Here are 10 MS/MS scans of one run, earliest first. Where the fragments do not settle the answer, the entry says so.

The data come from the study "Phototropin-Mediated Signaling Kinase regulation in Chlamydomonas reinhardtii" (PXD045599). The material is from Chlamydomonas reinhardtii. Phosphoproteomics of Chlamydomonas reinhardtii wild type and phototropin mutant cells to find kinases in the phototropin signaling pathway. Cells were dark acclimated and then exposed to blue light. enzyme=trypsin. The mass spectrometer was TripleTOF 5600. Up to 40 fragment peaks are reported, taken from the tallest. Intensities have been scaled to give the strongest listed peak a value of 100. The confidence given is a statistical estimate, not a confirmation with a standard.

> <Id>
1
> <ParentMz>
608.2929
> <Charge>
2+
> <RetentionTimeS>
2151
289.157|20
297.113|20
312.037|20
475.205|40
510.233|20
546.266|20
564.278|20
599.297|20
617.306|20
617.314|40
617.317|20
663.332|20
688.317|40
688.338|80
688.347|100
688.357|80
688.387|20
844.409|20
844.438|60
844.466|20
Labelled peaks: 289.157 y3 +GGR, 546.266 y6 +AGE, 617.306 y7 +A, 688.338 y8 +A, 844.438 y10 +GV, 599.297 y7-H2O, 510.233 b7-H2O
Match: GEGGAGVAAAGEGGR (prob. 90%)
Monoisotopic mass: 1214.5640 Da | Precursor mass error: +6.0 ppm | Source protein: Uncharacterized protein (CHLRE_08g363250v5, A0A2K3DGP0) | Organism: Chlamydomonas reinhardtii | Precursor neutral mass: 1214.571 Da

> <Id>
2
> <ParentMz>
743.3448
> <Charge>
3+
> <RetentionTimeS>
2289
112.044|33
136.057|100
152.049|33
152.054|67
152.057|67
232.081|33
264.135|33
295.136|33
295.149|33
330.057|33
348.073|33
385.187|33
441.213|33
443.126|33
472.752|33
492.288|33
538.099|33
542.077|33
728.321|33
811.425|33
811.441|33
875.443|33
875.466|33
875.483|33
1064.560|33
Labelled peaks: none
Match: unidentified
Precursor neutral mass: 2227.013 Da

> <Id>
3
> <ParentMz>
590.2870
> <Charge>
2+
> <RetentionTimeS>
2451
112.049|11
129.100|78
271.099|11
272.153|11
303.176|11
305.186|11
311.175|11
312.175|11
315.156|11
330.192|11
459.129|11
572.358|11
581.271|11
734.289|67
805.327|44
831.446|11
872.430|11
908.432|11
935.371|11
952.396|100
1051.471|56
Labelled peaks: 734.289 y5, 805.327 y6 +A, 952.396 y7 +F, 1051.471 y8 +V, 935.371 y7-NH3, 581.271 parent-H2O^2+, 459.129 int. TNY[Phospho]
Match: KVFATNY[Phospho]TR (prob. 70%)
Precursor neutral mass: 1178.559 Da

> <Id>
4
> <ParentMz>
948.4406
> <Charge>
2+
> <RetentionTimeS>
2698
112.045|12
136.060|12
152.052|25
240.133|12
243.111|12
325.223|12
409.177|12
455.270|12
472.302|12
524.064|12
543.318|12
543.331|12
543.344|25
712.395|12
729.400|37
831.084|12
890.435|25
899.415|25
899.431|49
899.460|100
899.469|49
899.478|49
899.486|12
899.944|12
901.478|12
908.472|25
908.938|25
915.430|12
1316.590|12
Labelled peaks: 543.331 y5, 729.400 y7 +GE, 901.478 y9 +TA, 243.111 b4, 899.460 parent-H3PO4^2+
Match: GGAGVGGERSS[Phospho]TAGEAPSLR (prob. 35%); alternatively GGAGVGGERS[Phospho]STAGEAPSLR (prob. 15%); alternatively GGAGVGGERSST[Phospho]AGEAPSLR (prob. 5%)
Precursor neutral mass: 1894.867 Da

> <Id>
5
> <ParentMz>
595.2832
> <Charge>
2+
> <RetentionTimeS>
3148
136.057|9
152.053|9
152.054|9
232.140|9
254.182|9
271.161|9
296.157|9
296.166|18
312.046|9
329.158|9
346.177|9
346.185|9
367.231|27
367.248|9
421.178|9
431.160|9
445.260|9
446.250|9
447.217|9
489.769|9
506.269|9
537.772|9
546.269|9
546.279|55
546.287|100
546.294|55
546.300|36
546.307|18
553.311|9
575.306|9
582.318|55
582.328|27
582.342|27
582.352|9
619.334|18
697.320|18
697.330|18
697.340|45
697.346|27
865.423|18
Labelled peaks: 232.140 y2 +GR, 346.185 y3 +N, 445.260 y4 +V, 582.318 y5 +H, 697.340 y6 +D, 329.158 y3-NH3, 865.423 y8-H3PO4, 489.769 y9-H3PO4^2+, 296.157 b3-H3PO4, 546.287 parent-H3PO4^2+
Match: [Acetyl]-ALS[Phospho]VDHVNGR (prob. 98%)
Monoisotopic mass: 1188.5289 Da | Precursor mass error: +19.3 ppm | Source protein: Adenosylhomocysteinase (CHLRE_03g204250v5, A8IXE0) | Organism: Chlamydomonas reinhardtii | Precursor neutral mass: 1188.552 Da

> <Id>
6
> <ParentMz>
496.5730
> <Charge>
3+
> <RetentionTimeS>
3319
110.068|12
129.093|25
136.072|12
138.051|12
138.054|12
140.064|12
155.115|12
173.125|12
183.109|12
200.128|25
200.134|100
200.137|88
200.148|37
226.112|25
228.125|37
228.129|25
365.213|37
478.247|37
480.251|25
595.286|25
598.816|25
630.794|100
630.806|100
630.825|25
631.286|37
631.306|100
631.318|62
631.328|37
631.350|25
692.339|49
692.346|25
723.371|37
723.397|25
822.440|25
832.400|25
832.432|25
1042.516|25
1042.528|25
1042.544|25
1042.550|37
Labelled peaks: 365.213 y3 +FAK, 183.109 y3^2+, 480.251 y4 +D, 723.371 y6 +DK, 822.440 y7 +V, 1042.516 y9 +GY, 595.286 y10^2+ +M[Oxidation], 630.806 y11^2+ +A, 200.137 a2, 631.306 y11^2+ 13C
Match: NIAM[Oxidation]GYVDKDFAK (prob. 65%)
Precursor neutral mass: 1486.697 Da

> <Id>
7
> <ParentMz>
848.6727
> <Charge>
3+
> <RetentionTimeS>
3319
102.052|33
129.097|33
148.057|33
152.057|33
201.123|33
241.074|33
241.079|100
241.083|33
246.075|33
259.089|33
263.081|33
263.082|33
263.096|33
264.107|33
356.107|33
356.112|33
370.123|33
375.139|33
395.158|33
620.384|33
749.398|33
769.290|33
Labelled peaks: none
Match: no peptide assigned
Precursor neutral mass: 2542.996 Da

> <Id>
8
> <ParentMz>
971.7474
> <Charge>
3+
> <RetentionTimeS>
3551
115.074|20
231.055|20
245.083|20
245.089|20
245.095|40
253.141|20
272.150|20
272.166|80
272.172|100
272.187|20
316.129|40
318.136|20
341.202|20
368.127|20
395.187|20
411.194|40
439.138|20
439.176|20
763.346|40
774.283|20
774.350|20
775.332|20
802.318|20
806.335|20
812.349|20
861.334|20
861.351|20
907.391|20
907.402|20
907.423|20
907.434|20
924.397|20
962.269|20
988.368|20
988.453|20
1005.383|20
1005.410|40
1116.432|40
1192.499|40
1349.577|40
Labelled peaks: 272.172 y2 +PR, 439.176 y3 +S[Phospho], 774.283 y6 +GYD, 861.334 y7 +S, 1005.383 y9 +GS, 861.351 y16^2+, 802.318 b7, 1192.499 b11, 341.202 y3-H3PO4, 763.346 y7-H3PO4, 907.391 y9-H3PO4, 812.349 y16-H3PO4^2+
Match: DDTVM[Oxidation]SHSVFGSSPM[Oxidation]AVQGSSGYDS[Phospho]PR (prob. 85%)
Monoisotopic mass: 2912.1630 Da | Precursor mass error: +19.7 ppm | Source protein: Pyruvate kinase (CHLRE_06g280950v5, A0A2K3DPM5) | Organism: Chlamydomonas reinhardtii | Precursor neutral mass: 2912.220 Da

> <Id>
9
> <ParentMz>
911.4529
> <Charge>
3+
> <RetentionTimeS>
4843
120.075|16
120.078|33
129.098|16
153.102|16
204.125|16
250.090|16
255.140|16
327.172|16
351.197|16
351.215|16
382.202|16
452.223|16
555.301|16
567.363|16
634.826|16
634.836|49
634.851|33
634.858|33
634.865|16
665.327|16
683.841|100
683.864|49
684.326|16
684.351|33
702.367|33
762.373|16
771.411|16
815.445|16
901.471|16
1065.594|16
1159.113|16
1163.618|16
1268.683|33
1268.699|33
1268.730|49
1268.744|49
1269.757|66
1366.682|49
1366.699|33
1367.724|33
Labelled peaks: none
Match: unknown
Precursor neutral mass: 2731.337 Da

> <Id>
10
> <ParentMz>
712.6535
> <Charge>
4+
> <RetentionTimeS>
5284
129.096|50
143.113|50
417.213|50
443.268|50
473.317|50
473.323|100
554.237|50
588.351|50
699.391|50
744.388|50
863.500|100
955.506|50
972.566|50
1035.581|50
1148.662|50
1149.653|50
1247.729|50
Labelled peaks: 473.317 y4, 588.351 y5 +D, 1035.581 y9, 1148.662 y10 +L, 1247.729 y11 +V, 417.213 b4, 744.388 b14^2+, 699.391 y6-NH3
Match: VGIM[Oxidation]GFNAKPQNVDLVLTAFQDGLKR (prob. 60%)
Precursor neutral mass: 2846.585 Da